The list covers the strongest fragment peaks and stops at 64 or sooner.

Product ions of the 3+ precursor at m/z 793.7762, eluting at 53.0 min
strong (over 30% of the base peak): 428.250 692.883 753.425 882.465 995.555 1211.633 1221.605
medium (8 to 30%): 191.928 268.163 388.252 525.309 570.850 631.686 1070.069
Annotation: {"388.252": "y4+", "525.309": "y5+ +H", "753.425": "y7+ +VE", "882.465": "y8+ +E", "995.555": "y9+ +I", "1211.633": "y11+ +SE", "428.250": "b4+", "692.883": "b13++"}
Suggested sequence: KLADILKDTGLSEIEVEHAGLK (0.90)
PTMs: none; Calculated mass: 2378.3057 Da; Error: +0.5 ppm; Bonds covered: 7 of 21; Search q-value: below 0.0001; Species: Caulobacter vibrioides; Measured neutral mass: 2378.307 Da

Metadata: Sample from Caulobacter vibrioides. Recorded for this sample: strain: NA1000 derivative; material: cells; extract: anti-FLAG co-immunoprecipitation after formaldehyde crosslinking. Proteins were proteolysed with trypsin. Spectra were recorded on Q Exactive Plus using HCD fragmentation.